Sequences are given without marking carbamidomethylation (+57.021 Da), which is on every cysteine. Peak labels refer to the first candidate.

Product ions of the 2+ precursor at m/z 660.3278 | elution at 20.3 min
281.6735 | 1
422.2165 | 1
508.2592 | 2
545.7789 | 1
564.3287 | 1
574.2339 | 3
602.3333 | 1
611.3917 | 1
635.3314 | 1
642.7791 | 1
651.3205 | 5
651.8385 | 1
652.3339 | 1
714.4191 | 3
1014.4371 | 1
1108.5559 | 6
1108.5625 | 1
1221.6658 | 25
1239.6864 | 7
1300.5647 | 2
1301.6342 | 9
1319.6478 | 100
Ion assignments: b4-NH3 at 422.2165 | b5-H3PO4 at 508.2592 | y9-H2O 2+ at 545.7789 | prec-H2O 2+ at 651.3205 | y6 at 714.4191 | b9-H2O at 1014.4371 | y9 at 1108.5559 | prec at 1319.6478
Likeliest peptide: NPARS(ph)PVTEIR [about even, 60%]

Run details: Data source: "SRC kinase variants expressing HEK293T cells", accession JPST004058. Species: Homo sapiens. Recorded for this sample: strain: HEK293T; material: cell lysate; extract: TiO2 phosphopeptide enrichment. Digestion: trypsin.